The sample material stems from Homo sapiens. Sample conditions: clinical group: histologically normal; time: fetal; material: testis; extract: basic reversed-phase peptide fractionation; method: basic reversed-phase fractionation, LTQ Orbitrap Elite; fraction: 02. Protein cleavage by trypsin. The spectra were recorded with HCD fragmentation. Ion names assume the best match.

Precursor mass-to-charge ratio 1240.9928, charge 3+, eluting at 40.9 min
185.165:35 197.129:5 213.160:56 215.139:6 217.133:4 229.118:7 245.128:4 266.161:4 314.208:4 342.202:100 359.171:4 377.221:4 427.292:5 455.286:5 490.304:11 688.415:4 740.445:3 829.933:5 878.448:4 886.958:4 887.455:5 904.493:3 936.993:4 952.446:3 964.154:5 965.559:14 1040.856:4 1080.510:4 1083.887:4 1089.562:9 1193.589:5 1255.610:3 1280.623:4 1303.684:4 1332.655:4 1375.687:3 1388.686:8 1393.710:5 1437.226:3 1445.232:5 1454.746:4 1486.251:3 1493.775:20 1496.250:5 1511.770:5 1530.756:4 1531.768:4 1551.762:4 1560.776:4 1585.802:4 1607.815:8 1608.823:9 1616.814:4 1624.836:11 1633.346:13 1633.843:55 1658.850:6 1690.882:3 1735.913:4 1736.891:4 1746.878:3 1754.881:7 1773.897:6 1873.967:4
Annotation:
- 185.165: a2
- 213.160: b2
- 217.133: internal PF-CO
- 229.118: internal VE
- 245.128: internal PF
- 266.161: internal HK
- 314.208: a3
- 342.202: b3
- 359.171: internal PFN
- 377.221: y3
- 427.292: a4
- 455.286: b4
- 490.304: y4
- 688.415: internal PQHLLV
- 740.445: y6
- 936.993: y16++
- 965.559: y8
- 1303.684: y22++
- 1454.746: y25++
- 1493.775: y13
- 1511.770: y26++
- 1607.815: y14
- 1608.823: y14 isotope
- 1624.836: y28-H2O++
- 1633.843: y28++
- 1754.881: y30++
Candidate peptides:
1. IVEIPFNSTNKYQ[+0.9840]LSIHKNPNTSEPQHLLVMK [0.40]
2. IVEIPFNSTN[+0.9840]KYQLSIHKNPNTSEPQHLLVMK [0.15]
3. IVEIPFNSTNKYQLSIHKNPNTSEPQHLLVMK at M+1 [0.15]
4. IVEIPFNSTNKYQLSIHKN[+0.9840]PNTSEPQHLLVMK [0.10]
Protein: Sodium/potassium-transporting ATPase subunit alpha-1 (ATP1A1, P05023); Position in protein: 477-508; Taxon: Homo sapiens